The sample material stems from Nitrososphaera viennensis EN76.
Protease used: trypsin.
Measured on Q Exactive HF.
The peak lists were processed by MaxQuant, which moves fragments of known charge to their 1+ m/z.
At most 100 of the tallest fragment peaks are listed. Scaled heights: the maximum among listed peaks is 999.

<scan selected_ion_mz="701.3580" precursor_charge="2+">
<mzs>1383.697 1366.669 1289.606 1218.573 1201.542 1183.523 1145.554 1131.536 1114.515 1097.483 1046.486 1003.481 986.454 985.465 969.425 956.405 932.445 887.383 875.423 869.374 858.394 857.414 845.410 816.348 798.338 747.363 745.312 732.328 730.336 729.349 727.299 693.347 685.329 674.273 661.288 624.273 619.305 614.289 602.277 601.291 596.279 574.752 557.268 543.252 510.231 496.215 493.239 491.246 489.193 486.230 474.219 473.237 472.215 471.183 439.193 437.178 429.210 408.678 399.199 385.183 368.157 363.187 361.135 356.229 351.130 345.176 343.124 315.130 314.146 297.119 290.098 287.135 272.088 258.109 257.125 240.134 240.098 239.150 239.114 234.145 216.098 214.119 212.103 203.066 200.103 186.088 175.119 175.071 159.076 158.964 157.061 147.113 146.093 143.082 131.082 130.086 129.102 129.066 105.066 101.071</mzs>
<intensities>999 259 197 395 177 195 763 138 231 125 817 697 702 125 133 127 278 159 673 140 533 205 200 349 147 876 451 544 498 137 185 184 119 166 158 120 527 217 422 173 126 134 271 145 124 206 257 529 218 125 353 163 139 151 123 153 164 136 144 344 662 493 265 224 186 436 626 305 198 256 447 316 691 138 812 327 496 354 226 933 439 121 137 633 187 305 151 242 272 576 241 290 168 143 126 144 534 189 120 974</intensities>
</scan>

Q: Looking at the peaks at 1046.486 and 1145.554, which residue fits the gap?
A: Spacing 99.068 -> valine (V), residue mass 99.068.

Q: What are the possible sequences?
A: QKVNSIANENER
Chance of being right: 99%

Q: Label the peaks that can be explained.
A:
175.119 y1
661.288 y5
732.328 y6
845.410 y7
932.445 y8
1046.486 y9
1145.554 y10
356.229 b3
287.135 y2-NH3
239.150 b2-H2O
240.134 b2-NH3
101.071 a1

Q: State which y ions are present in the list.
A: y1, y5, y6, y7, y8, y9 and y10.

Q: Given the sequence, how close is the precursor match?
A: Theory gives m/z 701.3577; the error is then +0.5 ppm.